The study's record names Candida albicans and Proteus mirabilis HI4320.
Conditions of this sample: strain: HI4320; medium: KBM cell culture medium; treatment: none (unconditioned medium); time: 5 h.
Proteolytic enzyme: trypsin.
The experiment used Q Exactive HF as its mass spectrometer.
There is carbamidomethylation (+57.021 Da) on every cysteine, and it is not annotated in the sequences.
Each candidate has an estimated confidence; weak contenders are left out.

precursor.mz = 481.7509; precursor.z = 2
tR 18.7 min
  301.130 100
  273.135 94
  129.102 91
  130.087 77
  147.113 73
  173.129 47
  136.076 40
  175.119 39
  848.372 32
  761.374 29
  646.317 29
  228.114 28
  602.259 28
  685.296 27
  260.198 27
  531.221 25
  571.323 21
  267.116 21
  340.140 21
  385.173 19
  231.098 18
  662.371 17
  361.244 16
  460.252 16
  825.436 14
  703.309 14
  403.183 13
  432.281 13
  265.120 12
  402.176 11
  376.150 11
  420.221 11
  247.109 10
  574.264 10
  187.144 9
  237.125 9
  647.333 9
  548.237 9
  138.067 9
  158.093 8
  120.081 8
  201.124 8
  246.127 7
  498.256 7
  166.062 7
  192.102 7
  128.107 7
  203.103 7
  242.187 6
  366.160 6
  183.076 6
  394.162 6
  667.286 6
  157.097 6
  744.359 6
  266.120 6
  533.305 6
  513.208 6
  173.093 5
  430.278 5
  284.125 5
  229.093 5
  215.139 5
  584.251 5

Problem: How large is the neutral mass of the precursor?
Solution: Take the m/z, subtract 1.00728, multiply what remains by 2, and you get 961.487 Da.

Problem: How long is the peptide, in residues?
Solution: The peptide has 8 residues.

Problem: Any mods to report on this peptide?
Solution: The answer is no.

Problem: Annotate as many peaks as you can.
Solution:
147.113 → y1 +K
260.198 → y2 +L
361.244 → y3 +T
432.281 → y4 +A
662.371 → y6 +TE
825.436 → y7 +Y
301.130 → b2 +HY
402.176 → b3 +T
531.221 → b4 +E
602.259 → b5 +A
703.309 → b6 +T
129.102 → y1-H2O
130.087 → y1-NH3
242.187 → y2-H2O
513.208 → b4-H2O
584.251 → b5-H2O
685.296 → b6-H2O
273.135 → a2
574.264 → a5
173.093 → int AT
187.144 → int TL-CO
203.103 → int TE-CO
215.139 → int TL
231.098 → int TE
237.125 → int YT-CO
247.109 → int YT-H2O
265.120 → int YT
376.150 → int YTE-H2O
394.162 → int YTE
403.183 → int TEAT
136.076 → immonium Y

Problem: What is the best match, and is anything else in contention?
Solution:
- HYTEATLK [99%]

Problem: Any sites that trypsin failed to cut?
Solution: Missed cleavages: none.